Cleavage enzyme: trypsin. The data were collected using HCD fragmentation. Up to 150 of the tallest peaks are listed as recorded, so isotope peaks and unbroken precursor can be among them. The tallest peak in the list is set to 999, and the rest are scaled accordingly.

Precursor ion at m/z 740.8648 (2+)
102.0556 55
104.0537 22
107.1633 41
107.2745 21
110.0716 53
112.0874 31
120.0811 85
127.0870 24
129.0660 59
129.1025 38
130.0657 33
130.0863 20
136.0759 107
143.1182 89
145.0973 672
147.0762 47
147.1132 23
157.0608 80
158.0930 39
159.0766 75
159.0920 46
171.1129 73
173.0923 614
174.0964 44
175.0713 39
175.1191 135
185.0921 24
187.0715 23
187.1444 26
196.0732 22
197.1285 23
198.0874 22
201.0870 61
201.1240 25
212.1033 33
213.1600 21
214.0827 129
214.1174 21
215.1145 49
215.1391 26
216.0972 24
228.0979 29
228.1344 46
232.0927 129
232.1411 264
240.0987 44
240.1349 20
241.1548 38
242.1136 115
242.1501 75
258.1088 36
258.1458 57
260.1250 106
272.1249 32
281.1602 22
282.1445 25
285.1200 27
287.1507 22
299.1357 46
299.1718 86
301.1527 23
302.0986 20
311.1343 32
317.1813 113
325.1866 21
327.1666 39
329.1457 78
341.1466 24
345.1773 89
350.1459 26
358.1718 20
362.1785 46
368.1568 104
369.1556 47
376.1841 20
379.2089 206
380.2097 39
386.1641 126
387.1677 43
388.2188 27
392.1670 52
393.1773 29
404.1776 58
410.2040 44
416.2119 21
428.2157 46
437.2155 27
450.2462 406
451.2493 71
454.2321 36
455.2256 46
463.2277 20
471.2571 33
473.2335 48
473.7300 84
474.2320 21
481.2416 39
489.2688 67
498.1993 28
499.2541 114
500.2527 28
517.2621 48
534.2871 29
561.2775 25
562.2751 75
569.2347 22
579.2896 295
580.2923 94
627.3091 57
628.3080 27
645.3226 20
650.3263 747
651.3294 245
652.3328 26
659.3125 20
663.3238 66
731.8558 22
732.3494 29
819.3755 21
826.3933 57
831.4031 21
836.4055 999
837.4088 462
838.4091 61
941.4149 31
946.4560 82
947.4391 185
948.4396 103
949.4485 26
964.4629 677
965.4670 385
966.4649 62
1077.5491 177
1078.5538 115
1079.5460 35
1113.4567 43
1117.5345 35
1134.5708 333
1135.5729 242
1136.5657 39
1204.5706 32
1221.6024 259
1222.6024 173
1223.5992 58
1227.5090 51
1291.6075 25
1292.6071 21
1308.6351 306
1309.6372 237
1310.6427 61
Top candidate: TASSGLQWAEAFGR
Est. probability: 99%
Runners-up: none found
PTMs: none
Calculated monoisotopic mass: 1479.7106 Da
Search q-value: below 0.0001
Measured neutral mass: 1479.715 Da
Peak assignments: y1 175.12 | y2 232.14 | y3 379.21 | y4 450.25 | y5 579.29 | y6 650.33 | y7 836.41 | y8 964.46 | y9 1077.55 | y10 1134.57 | y11 1221.60 | y12 1308.64 | b2 173.09 | b3 260.13 | b5 404.18 | b6 517.26 | b7 645.32 | b8 831.40 | y1-NH3 158.09 | y2-NH3 215.11 | y3-NH3 362.18 | y5-H2O 561.28 | y7-NH3 819.38 | y8-H2O 946.46 | y8-NH3 947.44 | y8-H2O++ 473.73 | y10-NH3 1117.53 | y11-NH3 1204.57 | y12-NH3 1291.61 | b3-H2O 242.11 | b4-H2O 329.15 | b5-H2O 386.16 | b6-H2O 499.25 | b7-H2O 627.31 | a2 145.10 | a5 376.18 | a6 489.27 | precursor-H2O++ 731.86 | precursor-NH3++ 732.35 | int GL-CO 143.12 | int SS-CO 147.08 | int SS-H2O 157.06 | int AS 159.08 | int GL 171.11 | int SS 175.07 | int AE 201.09 | int SSG-H2O 214.08 | int SSG 232.09 | int SGL-H2O 240.13 | int LQ 242.15 | int SGL 258.15 | int AEA 272.12 | int GLQ 299.17 | int SSGL 345.18 | int WAE-H2O 369.16 | int WAE 387.17 | imm(E) 102.06 | imm(R-NH3) 112.09 | imm(F) 120.08 | imm(W) 159.09 | b2 M+1 174.10 | y3 M+1 380.21 | y4 M+1 451.25 | y8-H2O++ M+1 474.23 | b6-H2O M+1 500.25 | y5 M+1 580.29 | b7-H2O M+1 628.31 | y6 M+1 651.33 | y6 M+2 652.33 | y7 M+1 837.41 | y7 M+2 838.41 | y8-NH3 M+1 948.44 | y8-NH3 M+2 949.45 | y8 M+1 965.47 | y8 M+2 966.46 | y9 M+1 1078.55 | y10 M+1 1135.57 | y11 M+1 1222.60 | y11 M+2 1223.60 | y12-NH3 M+1 1292.61 | y12 M+1 1309.64 | y12 M+2 1310.64